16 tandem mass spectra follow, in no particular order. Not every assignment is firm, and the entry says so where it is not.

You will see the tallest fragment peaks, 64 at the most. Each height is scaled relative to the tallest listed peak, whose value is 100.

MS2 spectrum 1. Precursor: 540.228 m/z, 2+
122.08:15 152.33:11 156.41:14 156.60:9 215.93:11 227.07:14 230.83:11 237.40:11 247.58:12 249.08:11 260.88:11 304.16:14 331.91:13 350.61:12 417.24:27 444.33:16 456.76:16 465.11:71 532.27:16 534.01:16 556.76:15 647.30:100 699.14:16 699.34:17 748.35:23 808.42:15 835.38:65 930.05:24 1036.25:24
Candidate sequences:
1) EDSTDDIER (confident, 99%)
Peak labels: 227.07 is b2-H2O+; 304.16 is y2+; 417.24 is y3+; 532.27 is y4+; 647.30 is y5+; 748.35 is y6+; 835.38 is y7+

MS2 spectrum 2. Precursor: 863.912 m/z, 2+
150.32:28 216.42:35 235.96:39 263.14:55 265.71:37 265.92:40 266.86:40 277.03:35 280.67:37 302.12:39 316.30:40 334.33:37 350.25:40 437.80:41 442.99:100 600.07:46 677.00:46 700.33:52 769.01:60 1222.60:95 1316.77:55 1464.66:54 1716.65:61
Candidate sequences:
1) YVDQYWDNLNALGR (tentative, 60%)
Peak labels: 263.14 is b2+; 1464.66 is y12+

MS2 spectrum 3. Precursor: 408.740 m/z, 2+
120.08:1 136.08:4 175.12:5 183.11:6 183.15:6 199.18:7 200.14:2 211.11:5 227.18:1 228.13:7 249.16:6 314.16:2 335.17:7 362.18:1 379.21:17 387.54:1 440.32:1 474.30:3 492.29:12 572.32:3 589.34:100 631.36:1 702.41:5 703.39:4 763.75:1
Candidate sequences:
1) INPLGFR (fairly confident, 85%)
2) INPIGFR (doubtful, 15%)
Protein: Small ribosomal subunit protein uS3c (rps3, P56798); Residues: 5-11; Organism: Arabidopsis thaliana
Peak labels for the first candidate: 120.08 is F immonium; 175.12 is y1+; 200.14 is a2+; 211.11 is b2-NH3+; 228.13 is b2+; 362.18 is y3-NH3+; 379.21 is y3+; 492.29 is y4+; 572.32 is y5-NH3+; 589.34 is y5+; 703.39 is y6+

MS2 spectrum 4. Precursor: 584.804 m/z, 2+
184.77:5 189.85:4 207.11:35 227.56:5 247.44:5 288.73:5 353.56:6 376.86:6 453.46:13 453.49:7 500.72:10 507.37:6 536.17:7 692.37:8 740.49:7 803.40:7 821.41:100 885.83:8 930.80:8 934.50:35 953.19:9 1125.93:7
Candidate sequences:
1) SFIEELFQR (fairly confident, 90%)
Peak labels: 207.11 is a2+; 692.37 is y5+; 803.40 is y6-H2O+; 821.41 is y6+; 934.50 is y7+

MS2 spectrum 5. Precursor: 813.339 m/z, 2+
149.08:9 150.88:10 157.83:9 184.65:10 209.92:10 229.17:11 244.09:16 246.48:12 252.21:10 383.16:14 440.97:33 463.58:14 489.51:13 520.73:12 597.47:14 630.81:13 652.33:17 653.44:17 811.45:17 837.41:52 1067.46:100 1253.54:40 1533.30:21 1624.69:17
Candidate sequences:
1) GGEEWDDGGAYENVK (fairly confident, 90%)
Peak labels: 244.09 is b3+; 652.33 is y5+; 837.41 is y8+; 1067.46 is y10+; 1253.54 is y11+

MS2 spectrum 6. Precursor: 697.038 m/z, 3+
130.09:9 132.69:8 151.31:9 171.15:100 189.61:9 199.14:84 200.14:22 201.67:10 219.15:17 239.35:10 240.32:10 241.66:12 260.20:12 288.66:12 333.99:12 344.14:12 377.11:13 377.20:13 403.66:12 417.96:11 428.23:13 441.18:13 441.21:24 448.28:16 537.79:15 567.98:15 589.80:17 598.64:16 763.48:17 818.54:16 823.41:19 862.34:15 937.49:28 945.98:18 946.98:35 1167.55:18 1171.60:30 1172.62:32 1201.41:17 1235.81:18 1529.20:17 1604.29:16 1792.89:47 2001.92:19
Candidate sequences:
1) VVVFTDKEPHGEIYTNLK (fairly confident, 90%)
Protein: Protein TIC 214 (TIC214, P56785); Residues: 640-657; Organism: Arabidopsis thaliana
Peak labels: 130.09 is y1-NH3+; 171.15 is a2+; 199.14 is b2+; 260.20 is y2+; 537.79 is y9++; 937.49 is y8+; 945.98 is y16++; 1171.60 is y10+

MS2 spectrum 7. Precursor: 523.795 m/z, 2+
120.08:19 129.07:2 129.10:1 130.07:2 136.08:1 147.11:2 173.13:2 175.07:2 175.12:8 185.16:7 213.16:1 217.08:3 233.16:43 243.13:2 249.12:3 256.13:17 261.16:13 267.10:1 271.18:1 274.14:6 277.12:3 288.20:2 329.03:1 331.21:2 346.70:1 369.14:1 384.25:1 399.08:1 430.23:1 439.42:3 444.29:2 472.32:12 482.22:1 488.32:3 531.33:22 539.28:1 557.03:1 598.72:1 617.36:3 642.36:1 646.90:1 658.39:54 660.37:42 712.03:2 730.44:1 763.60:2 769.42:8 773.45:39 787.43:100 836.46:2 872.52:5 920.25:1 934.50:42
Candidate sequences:
1) SSVLESIVGR (confident, 99%)
Peak labels: 175.07 is b2+; 175.12 is y1+; 256.13 is b3-H2O+; 274.14 is b3+; 331.21 is y3+; 444.29 is y4+; 531.33 is y5+; 642.36 is y6-H2O+; 660.37 is y6+; 773.45 is y7+; 872.52 is y8+

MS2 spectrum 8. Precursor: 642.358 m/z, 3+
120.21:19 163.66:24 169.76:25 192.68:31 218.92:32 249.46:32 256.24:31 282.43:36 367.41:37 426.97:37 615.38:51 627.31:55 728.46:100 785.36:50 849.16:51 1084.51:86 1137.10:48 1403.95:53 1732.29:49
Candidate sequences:
1) KLSPEDDIDAILLNIQK (fairly confident, 90%)
Peak labels: 615.38 is y5+; 728.46 is y6+; 785.36 is b7+; 1084.51 is b10+

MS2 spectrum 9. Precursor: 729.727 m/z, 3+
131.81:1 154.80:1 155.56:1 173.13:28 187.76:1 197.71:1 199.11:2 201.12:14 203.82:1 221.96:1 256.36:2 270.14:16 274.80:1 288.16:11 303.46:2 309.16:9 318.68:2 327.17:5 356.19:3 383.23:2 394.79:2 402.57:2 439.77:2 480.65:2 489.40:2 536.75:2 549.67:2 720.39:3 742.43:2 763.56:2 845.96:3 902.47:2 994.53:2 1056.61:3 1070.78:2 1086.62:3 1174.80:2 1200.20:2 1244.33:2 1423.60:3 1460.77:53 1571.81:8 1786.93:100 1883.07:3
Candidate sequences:
1) SISLPTQPNYSSKPVQEALK (fairly confident, 90%)
Peak labels: 173.13 is a2+; 199.11 is int(PT); 201.12 is b2+; 270.14 is b3-H2O+; 288.16 is b3+; 309.16 is int(PTQ-H2O); 327.17 is int(PTQ); 383.23 is b4-H2O+; 1086.62 is y10+; 1460.77 is y13+; 1571.81 is y14-NH3+; 1786.93 is y16+

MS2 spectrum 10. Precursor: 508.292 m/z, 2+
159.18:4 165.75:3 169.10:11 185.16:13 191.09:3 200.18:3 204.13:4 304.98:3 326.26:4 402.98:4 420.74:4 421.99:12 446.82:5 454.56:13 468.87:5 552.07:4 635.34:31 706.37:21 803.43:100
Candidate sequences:
1) VIPAGSSSIGK (fairly confident, 90%)
Protein: Small ribosomal subunit protein uS17y (RPS11B, O65569); Residues: 143-153; Organism: Arabidopsis thaliana
Peak labels: 169.10 is int(PA); 185.16 is a2+; 204.13 is y2+; 635.34 is y7+; 706.37 is y8+; 803.43 is y9+

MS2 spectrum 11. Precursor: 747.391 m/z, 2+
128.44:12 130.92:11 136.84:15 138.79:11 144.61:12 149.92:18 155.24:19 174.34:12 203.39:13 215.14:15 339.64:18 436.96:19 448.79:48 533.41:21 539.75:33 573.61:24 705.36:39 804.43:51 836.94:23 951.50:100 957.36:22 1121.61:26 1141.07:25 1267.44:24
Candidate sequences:
1) DSAVGLFVFPAQSR (fairly confident, 90%)
Peak labels: 705.36 is y6+; 804.43 is y7+; 951.50 is y8+; 1121.61 is y10+

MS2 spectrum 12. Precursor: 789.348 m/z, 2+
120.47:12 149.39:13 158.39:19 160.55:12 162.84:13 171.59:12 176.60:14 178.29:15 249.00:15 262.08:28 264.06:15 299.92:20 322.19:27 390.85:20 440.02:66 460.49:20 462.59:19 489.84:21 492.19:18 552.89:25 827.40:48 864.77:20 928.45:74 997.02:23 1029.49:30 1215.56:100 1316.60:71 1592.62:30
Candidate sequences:
1) NM[+15.9949]TDATTLNYDFR (confident, 99%)
Peak labels: 262.08 is b2+; 322.19 is y2+; 827.40 is y6+; 928.45 is y7+; 1029.49 is y8+; 1215.56 is y10+; 1316.60 is y11+

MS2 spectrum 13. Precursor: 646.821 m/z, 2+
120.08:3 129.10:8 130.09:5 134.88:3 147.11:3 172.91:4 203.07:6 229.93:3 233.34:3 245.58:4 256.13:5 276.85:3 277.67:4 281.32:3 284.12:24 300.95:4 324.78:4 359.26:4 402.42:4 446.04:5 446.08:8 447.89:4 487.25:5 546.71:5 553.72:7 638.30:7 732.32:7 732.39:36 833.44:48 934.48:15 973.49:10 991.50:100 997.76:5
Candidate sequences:
1) DSVGTTGNSDVLK (confident, 99%)
Peak labels: 129.10 is y1-H2O+; 130.09 is y1-NH3+; 147.11 is y1+; 203.07 is b2+; 284.12 is b3-H2O+; 359.26 is y3+; 487.25 is y10-H2O++; 638.30 is p-NH3++; 732.39 is y7+; 833.44 is y8+; 934.48 is y9+; 973.49 is y10-H2O+; 991.50 is y10+

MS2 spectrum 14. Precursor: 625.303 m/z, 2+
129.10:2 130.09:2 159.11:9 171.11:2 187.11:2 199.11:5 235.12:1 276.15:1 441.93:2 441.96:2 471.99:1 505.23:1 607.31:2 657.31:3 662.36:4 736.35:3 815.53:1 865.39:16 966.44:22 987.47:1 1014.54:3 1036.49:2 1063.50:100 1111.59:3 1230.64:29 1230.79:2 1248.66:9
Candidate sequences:
1) SVPTEESLMEK (confident, 99%)
Peak labels: 129.10 is y1-H2O+; 130.09 is y1-NH3+; 159.11 is a2+; 171.11 is int(PT-CO); 187.11 is b2+; 199.11 is int(PT); 276.15 is y2+; 607.31 is y5+; 657.31 is int(PTEESL); 736.35 is y6+; 865.39 is y7+; 966.44 is y8+; 1063.50 is y9+

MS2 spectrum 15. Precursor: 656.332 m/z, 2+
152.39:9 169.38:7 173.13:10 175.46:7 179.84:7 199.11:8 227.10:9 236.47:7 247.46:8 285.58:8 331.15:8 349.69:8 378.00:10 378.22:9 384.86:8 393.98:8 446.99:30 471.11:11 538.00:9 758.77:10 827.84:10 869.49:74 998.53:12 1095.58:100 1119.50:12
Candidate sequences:
1) DTPEGLTYLFR (fairly confident, 90%)
Peak labels: 199.11 is int(TP); 227.10 is int(PE); 869.49 is y7+; 998.53 is y8+; 1095.58 is y9+

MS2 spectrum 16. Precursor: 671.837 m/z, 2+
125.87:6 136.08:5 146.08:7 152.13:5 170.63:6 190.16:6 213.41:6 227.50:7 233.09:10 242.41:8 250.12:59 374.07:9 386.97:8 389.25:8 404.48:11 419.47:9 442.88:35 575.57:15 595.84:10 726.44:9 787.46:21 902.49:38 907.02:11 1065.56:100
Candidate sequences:
1) NYYDGLIDITR (fairly confident, 90%)
Peak labels: 136.08 is Y immonium; 250.12 is a2+; 389.25 is y3+; 787.46 is y7+; 902.49 is y8+; 1065.56 is y9+

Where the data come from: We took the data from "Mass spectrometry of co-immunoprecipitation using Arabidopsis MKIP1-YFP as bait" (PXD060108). Organism: Arabidopsis thaliana. Co-immunoprecipitation with anti-YFP beads coupled to shotgun proteomics was used to identify proteins bound to the plastid protein MKIP1 in Arabidopsis lines expressing MKIP1-YFP, with untransformed wild-type (Col-0) plants as controls. Three independent experiments with multiple replicate plants were analysed separately. Proteins were proteolysed with trypsin. Instrument used: Q Exactive. Multiply charged fragments may be listed at their singly charged m/z, since the data were charge-deconvoluted.